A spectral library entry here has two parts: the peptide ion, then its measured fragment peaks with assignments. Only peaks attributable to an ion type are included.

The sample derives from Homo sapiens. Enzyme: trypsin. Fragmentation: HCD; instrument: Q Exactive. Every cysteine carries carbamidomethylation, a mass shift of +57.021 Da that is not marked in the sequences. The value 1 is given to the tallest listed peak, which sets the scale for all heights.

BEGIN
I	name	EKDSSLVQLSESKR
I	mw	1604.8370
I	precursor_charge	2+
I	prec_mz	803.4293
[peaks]
175.120  0.46 <y1>
240.135  0.40 <b2-H2O>
258.145  0.07 <b2>
272.090  0.09 <internal DSS-H2O>
290.102  0.04 <internal DSS>
355.162  0.17 <b3-H2O>
373.172  0.09 <b3>
390.248  0.09 <y3>
606.325  0.42 <y5>
719.411  0.44 <y6>
794.422  0.17 <parent-H2O^2>
829.455  0.08 <y7-H2O>
830.439  0.17 <y7-NH3>
847.471  0.89 <y7>
946.537  1.00 <y8>
1059.612  0.36 <y9>
1146.652  0.33 <y10>
1233.699  0.42 <y11>
1348.709  0.41 <y12>
END
Confidence: 99%

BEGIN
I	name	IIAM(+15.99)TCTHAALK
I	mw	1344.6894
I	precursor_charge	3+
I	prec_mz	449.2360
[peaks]
110.072  0.21 <Imm-H>
129.102  0.52 <y1-H2O>
130.086  0.40 <y1-NH3>
143.081  0.04 <internal AA>
147.113  0.49 <y1>
157.133  0.11 <internal IA-CO>
185.129  0.10 <internal IA>
199.181  1.00 <a2>
209.103  0.04 <internal HA>
219.080  0.19 <internal AM(+15.99)>
227.176  0.16 <b2>
239.113  0.04 <internal TH>
242.188  0.04 <y2-H2O>
249.092  0.03 <internal M(+15.99)T>
260.197  0.16 <y2>
280.142  0.05 <internal HAA>
331.234  0.11 <y3>
400.707  0.12 <y7^2>
402.270  0.13 <y4>
442.226  0.10 <y8-H2O^2>
492.751  0.03 <y9-CH4SO^2>
500.194  0.04 <internal TCTH>
524.752  0.06 <y9^2>
539.332  0.05 <y5>
640.377  0.13 <y6>
800.411  0.19 <y7>
901.456  0.31 <y8>
END
Confidence: 99%

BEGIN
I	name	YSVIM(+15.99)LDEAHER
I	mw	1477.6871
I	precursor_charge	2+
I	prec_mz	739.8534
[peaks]
102.056  0.15 <Imm-E>
110.072  0.29 <Imm-H>
136.076  1.00 <Imm-Y>
175.120  0.97 <y1>
223.109  0.59 <a2>
233.093  0.53 <b2-H2O>
251.104  0.69 <b2>
304.165  0.51 <y2>
332.163  0.83 <b3-H2O>
508.729  0.16 <y8^2>
512.257  0.29 <y4>
641.302  0.66 <y5>
756.329  0.59 <y6>
774.406  0.92 <b7-CH4SO>
869.416  0.97 <y7>
903.449  0.95 <b8-CH4SO>
1016.441  0.71 <y8>
END
Confidence: 99%

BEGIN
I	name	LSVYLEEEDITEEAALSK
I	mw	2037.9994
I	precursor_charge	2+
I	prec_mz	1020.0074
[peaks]
147.113  0.09 <y1>
173.129  0.07 <a2>
183.114  0.19 <b2-H2O>
187.108  0.08 <internal SV>
201.123  0.39 <b2>
213.087  0.08 <internal TE-H2O>
215.140  0.10 <internal IT>
225.124  0.15 <internal LE-H2O>
231.098  0.08 <internal TE>
234.145  0.48 <y2>
235.146  0.27 <internal VY-CO>
241.082  0.15 <internal EE-H2O>
243.135  0.28 <internal LE>
245.078  0.07 <internal ED>
249.160  0.55 <internal YL-CO>
259.093  0.08 <internal EE>
263.139  0.32 <internal VY>
277.155  0.42 <internal YL>
282.182  1.00 <b3-H2O>
300.193  0.24 <b3>
332.161  0.21 <internal SVY-H2O>
347.230  0.29 <y3>
350.170  0.38 <internal SVY>
360.142  0.18 <internal TEE>
372.180  0.16 <internal LEE>
406.198  0.18 <internal YLE>
418.272  0.29 <y4>
431.176  0.06 <internal TEEA>
435.263  0.19 <a4>
445.246  0.20 <b4-H2O>
463.261  0.09 <b4>
489.304  0.34 <y5>
618.349  0.31 <y6>
747.383  0.09 <y7>
848.433  0.43 <y8>
1076.551  0.29 <y10>
1205.585  0.18 <y11>
1334.628  0.37 <y12>
1445.675  0.10 <y13-H2O>
1463.663  0.38 <y13>
1576.753  0.26 <y14>
END
Confidence: 99%

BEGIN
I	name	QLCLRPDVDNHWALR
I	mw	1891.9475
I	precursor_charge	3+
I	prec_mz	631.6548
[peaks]
133.043  0.12 <Imm-C(cam)>
158.093  0.14 <y1-NH3>
159.092  0.52 <Imm-W>
175.119  0.69 <y1>
185.090  0.05 <internal PD-CO>
213.087  0.09 <internal PD>
214.155  0.28 <a2>
224.138  0.10 <b2-H2O>
242.149  0.08 <b2>
252.110  0.10 <internal NH>
271.176  0.09 <y2-NH3>
274.121  0.07 <internal LC>
341.693  0.23 <y5^2>
359.240  0.37 <y3>
385.155  0.10 <b3-NH3>
398.715  0.11 <y6^2>
430.223  0.07 <internal CLR>
433.222  0.28 <b7-H2O^2>
545.320  1.00 <y4>
625.646  0.10 <parent-H2O^3>
625.986  0.28 <parent-NH3^3>
682.380  0.14 <y5>
796.420  0.24 <y6>
826.406  0.47 <y13^2>
866.421  0.29 <b7-NH3>
882.946  0.12 <y14^2>
883.454  0.24 <b7>
1010.512  0.13 <y8>
1080.510  0.31 <b9-NH3>
1097.534  0.12 <b9>
1194.555  0.36 <b10-NH3>
END
Confidence: 99%

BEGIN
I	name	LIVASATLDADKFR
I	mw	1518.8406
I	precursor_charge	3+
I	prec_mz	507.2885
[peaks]
120.081  0.18 <Imm-F>
131.082  0.12 <internal AS-CO>
143.118  0.21 <internal VA-CO>
159.077  0.14 <internal AS>
171.113  0.23 <internal VA>
173.092  0.04 <internal AT>
175.119  0.16 <y1>
185.165  0.09 <internal IV-CO>
187.144  0.14 <internal TL-CO>
197.129  0.05 <internal TL-H2O>
199.181  1.00 <a2>
212.104  0.09 <internal ASA-H2O>
213.161  0.04 <internal IV>
215.140  0.05 <internal TL>
217.134  0.07 <y3-NH3^2>
227.176  0.31 <b2>
229.119  0.02 <internal LD>
230.114  0.04 <internal ASA>
240.134  0.10 <internal VAS-H2O>
242.114  0.10 <internal SAT-H2O>
258.145  0.10 <internal VAS>
260.124  0.06 <internal SAT>
322.188  0.05 <y2>
330.167  0.02 <internal TLD>
331.163  0.02 <internal ASAT>
432.731  0.08 <y7^2>
450.283  0.28 <y3>
474.252  0.05 <y8-H2O^2>
483.260  0.09 <y8^2>
562.296  0.07 <y10^2>
565.309  0.08 <y4>
588.805  0.05 <y11-H2O^2>
597.808  0.07 <y11^2>
636.347  0.26 <y5>
751.374  0.43 <y6>
864.456  0.26 <y7>
965.503  0.21 <y8>
1036.552  0.09 <y9>
1123.576  0.14 <y10>
END
Confidence: 99%